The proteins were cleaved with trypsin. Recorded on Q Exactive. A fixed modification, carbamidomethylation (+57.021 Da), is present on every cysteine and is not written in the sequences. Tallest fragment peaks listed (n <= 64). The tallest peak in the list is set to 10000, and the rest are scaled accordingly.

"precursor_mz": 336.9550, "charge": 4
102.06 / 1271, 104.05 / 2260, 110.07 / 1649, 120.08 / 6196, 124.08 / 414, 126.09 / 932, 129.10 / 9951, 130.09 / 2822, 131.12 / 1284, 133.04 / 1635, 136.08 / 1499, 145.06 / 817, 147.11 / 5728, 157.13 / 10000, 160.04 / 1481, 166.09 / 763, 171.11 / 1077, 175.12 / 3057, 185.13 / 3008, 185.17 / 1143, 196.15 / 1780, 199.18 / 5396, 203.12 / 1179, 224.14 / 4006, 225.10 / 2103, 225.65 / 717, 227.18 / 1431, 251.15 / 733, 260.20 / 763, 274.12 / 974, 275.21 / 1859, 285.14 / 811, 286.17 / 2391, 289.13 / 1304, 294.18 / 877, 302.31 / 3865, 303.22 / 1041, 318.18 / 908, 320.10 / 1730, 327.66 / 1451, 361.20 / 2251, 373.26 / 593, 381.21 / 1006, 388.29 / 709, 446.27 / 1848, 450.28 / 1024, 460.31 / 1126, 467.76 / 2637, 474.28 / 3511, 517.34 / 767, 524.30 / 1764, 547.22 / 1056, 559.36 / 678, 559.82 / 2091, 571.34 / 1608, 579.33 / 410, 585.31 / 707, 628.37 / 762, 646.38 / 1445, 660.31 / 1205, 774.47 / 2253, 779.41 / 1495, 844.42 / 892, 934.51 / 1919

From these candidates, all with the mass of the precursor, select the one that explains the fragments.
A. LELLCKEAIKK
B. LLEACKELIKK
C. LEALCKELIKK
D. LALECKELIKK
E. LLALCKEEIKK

(E)

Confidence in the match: 99%
Annotated peaks: y1-H2O (129.10) | y1 (147.11) | a2 (199.18) | y1-NH3 (130.09) | y7(2+) (467.76) | y6 (774.47) | y9(2+) (559.82) | y7 (934.51) | y2 (275.21) | y8(2+) (524.30) | C(cam) immonium (133.04) | y5 (646.38) | b2 (227.18) | E immonium (102.06) | CKEE internal (547.22) | y4 (517.34) | y5-H2O (628.37) | y3 (388.29)